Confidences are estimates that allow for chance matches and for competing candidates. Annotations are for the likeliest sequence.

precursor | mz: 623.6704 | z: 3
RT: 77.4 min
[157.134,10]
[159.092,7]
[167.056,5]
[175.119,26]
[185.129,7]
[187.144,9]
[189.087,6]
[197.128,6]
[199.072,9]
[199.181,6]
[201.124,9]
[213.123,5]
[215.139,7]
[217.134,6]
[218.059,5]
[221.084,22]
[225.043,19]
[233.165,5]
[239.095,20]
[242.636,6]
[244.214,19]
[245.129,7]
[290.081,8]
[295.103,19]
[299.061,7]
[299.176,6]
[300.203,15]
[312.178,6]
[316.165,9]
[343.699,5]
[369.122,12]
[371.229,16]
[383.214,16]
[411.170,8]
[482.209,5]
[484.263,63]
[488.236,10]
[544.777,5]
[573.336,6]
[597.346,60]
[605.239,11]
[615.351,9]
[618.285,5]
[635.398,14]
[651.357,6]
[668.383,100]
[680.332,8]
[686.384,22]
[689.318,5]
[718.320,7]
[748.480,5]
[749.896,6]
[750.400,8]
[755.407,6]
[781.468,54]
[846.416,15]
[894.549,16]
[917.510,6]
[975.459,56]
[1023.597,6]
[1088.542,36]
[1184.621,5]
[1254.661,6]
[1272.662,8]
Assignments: 157.134 -> int(LA-CO), 175.119 -> y1, 185.129 -> int(LA), 187.144 -> int(LT-CO), 197.128 -> int(LT-H2O), 215.139 -> int(LT), 217.134 -> int(PF-CO), 242.636 -> y4(2+), 245.129 -> int(PF), 290.081 -> int(C(cam)E), 299.176 -> y5(2+), 312.178 -> y2, 316.165 -> int(PFA), 343.699 -> b6(2+), 371.229 -> b3, 383.214 -> y3, 484.263 -> y4, 488.236 -> b8(2+), 544.777 -> b9(2+), 597.346 -> y5, 605.239 -> int(PFAC(cam)E), 615.351 -> b5, 651.357 -> y6-NH3, 668.383 -> y6, 686.384 -> b6, 718.320 -> int(PFAC(cam)EL), 749.896 -> y13(2+), 750.400 -> y13(2+) iso1, 781.468 -> y7, 846.416 -> b7, 894.549 -> y8, 975.459 -> b8, 1023.597 -> y9, 1088.542 -> b9, 1254.661 -> y11, 1272.662 -> b11
Putative IDs:
1. KLEPFAC(cam)ELLALTAHR, highly likely
PTMs: carbamidomethylation on C7
Formula: C84H137N23O23S
Theoretical neutral mass: 1867.9978 Da
Precursor error: -4.5 ppm
Bond coverage: 12 of 15
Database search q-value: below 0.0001
Measured neutral mass: 1867.989 Da
Order not fixed by the main ion series: K1-E3, P4-F5

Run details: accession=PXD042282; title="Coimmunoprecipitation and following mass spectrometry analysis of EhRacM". Sample: Entamoeba histolytica HM-1:IMSS. The sample: strain: HM-1:IMSS; material: trophozoites; genotype: HA-EhRacM overexpression; treatment: DSP crosslinking; medium: BIS medium; extract: anti-HA co-immunoprecipitation eluate. enzyme=trypsin. The mass spectrometer was Orbitrap Fusion Lumos.